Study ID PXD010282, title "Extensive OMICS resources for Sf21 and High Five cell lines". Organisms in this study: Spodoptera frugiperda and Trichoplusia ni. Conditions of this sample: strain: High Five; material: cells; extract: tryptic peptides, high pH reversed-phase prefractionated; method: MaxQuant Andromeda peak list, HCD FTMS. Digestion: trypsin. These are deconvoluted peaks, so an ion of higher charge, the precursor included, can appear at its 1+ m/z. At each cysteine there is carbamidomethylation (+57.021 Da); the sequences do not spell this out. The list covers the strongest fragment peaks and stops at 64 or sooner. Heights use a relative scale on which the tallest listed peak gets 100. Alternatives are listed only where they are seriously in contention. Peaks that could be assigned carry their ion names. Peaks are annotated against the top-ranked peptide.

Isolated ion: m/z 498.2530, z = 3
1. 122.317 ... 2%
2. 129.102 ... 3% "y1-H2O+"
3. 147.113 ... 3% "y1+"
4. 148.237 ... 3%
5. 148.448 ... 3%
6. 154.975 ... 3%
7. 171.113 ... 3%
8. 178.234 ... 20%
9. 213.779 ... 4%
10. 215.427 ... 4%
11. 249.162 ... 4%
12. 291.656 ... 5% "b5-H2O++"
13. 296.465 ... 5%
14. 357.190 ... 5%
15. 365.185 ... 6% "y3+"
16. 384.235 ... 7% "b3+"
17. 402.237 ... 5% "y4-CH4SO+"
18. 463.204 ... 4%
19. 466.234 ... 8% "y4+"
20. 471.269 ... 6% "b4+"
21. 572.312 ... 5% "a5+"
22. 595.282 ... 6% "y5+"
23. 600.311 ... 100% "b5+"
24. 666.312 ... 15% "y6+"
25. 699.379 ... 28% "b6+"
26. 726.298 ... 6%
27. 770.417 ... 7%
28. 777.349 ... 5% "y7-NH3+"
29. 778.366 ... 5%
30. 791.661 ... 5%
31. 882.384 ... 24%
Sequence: RINSEVQAETAM(ox)K
Match probability: 99%
Mods: oxidation on M12; Elemental formula: C60H105N19O23S; Calculated mass: 1491.7351 Da; Precursor mass error: +1.4 ppm; Matched intensity: 66%; Backbone bonds with an ion: 9 of 12; From protein: Nesprin-1-like isoform X1 (LOC113497210, A0A7E5VVT2)